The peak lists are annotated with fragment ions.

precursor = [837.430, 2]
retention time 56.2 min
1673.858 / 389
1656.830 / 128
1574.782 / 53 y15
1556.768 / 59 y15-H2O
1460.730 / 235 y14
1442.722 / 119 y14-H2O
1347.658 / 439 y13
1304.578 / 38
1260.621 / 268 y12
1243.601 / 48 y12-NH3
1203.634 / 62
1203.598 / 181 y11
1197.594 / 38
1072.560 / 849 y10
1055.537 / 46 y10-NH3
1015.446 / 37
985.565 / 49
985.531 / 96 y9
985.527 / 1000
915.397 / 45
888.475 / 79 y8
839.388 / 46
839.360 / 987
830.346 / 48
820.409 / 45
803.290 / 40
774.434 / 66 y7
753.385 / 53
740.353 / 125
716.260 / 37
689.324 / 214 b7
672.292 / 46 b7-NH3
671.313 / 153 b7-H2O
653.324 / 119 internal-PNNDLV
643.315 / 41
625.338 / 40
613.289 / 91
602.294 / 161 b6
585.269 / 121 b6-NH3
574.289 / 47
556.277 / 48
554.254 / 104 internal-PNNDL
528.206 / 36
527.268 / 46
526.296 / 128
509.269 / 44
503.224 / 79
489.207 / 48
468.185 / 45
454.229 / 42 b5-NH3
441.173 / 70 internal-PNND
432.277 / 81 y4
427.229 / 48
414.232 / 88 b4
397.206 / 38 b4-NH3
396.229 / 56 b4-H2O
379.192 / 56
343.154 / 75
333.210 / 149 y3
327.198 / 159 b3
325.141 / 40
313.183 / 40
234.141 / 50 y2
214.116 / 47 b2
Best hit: VNLSGMSPNNDLVVSK
Posterior probability: 0.99
Modifications: none
Elemental formula: C70H120N20O25S
Calculated mass: 1672.8454 Da
Bond coverage: 12 of 15
Precursor neutral mass: 1672.845 Da

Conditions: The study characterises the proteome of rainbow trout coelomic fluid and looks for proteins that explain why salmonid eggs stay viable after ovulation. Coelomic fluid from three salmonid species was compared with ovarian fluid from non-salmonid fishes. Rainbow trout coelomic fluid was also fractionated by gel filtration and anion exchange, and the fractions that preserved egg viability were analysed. Proteolytic enzyme: trypsin. Acquisition was done on timsTOF Pro.